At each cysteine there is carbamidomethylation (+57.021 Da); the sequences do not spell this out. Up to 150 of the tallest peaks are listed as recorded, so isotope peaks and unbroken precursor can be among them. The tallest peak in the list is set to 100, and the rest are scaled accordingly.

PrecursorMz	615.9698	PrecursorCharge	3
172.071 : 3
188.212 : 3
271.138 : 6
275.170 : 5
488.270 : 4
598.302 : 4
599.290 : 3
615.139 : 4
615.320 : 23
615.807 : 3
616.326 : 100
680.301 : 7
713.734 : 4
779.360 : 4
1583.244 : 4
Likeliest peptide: KLHEQLNGM[Oxidation]VETQM[Oxidation]R
Estimated probability: 60%
Neutral mass: 1844.888 Da
Annotated peaks: 680.301 y5; 779.360 y6

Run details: The biological source of the sample is Flavobacterium johnsoniae. Enzymatic digestion was performed using trypsin. Note that the instrument was Q Exactive Plus. Fragments with a clear isotope pattern were recalculated as singly charged ions.